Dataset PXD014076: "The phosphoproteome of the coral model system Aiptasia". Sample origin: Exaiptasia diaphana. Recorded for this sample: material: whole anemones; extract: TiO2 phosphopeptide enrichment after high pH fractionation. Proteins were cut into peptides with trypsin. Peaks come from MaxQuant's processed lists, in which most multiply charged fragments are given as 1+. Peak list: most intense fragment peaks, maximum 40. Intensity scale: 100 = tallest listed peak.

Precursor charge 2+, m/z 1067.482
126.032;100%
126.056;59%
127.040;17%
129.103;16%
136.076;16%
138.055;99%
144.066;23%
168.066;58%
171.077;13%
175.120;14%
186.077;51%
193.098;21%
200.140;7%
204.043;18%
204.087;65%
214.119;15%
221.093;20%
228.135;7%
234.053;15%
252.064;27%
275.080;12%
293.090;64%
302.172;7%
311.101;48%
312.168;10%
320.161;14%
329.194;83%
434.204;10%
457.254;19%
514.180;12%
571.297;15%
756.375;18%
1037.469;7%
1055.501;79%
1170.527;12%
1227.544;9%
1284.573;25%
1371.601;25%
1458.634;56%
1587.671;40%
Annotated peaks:
ion	m/z
y1	175.120
y3	329.194
y5	457.254
y6	571.297
y8	756.375
y11	1055.501
y12	1170.527
y13	1227.544
y14	1284.573
y15	1371.601
y16	1458.634
y17	1587.671
b2	221.093
b3	320.161
b4	434.204
y3-NH3	312.168
a2	193.098
Imm-Y	136.076
Top hit: GYVNIESSGGN[+0.9840]GNQGQNGAPGR 99%
Mods: deamidation on N11
Theoretical neutral mass: 2132.9471 Da
Intensity explained: 40%
Backbone bonds with an ion: 15 of 21
Protein: F5/8 type C domain-containing protein (A0A913YTU1)
Species: Exaiptasia diaphana
Measured neutral mass: 2132.949 Da
Residues whose order the peaks leave open: G1-Y2, G12-Q14, G15-Q16, G18-A19, P20-G21